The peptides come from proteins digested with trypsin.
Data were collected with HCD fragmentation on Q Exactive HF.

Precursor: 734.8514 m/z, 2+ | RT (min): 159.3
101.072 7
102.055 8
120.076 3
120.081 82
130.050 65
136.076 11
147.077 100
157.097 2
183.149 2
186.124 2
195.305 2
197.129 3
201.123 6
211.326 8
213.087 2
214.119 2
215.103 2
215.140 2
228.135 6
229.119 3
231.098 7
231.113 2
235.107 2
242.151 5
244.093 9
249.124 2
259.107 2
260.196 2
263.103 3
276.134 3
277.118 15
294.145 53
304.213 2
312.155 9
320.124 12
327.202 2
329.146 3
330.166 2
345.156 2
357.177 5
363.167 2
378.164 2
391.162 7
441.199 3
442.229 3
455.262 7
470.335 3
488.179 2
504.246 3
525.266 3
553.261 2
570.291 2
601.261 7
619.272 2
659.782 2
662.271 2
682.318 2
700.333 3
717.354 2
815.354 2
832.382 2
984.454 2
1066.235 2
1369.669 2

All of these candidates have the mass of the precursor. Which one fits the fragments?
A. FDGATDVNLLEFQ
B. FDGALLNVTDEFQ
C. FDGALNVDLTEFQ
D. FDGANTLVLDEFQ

C
Series b and y, matched ions: 5 for A, 6 for B, 8 for C and 5 for D.

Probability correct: 0.99
Assigned peaks: 101.072 (Q immonium), 102.055 (E immonium), 120.081 (F immonium), 130.050 (y1-NH3), 147.077 (y1), 186.124 (internal NV-CO), 197.129 (internal LT-H2O), 201.123 (internal DL-CO), 213.087 (internal TE-H2O), 214.119 (internal NV), 215.103 (internal VD), 215.140 (internal LT), 228.135 (internal LN), 229.119 (internal DL), 231.098 (internal TE), 235.107 (a2), 242.151 (internal GAL), 244.093 (internal DGA), 263.103 (b2), 276.134 (y2-H2O), 277.118 (y2-NH3), 294.145 (y2), 312.155 (internal DLT-H2O), 320.124 (b3), 327.202 (internal LNV), 329.146 (internal NVD), 330.166 (internal DLT), 357.177 (internal DGAL), 363.167 (a4), 378.164 (internal TEF), 391.162 (b4), 442.229 (internal LNVD), 504.246 (b5), 601.261 (b6-NH3), 700.333 (b7-NH3), 717.354 (b7), 815.354 (b8-NH3), 832.382 (b8)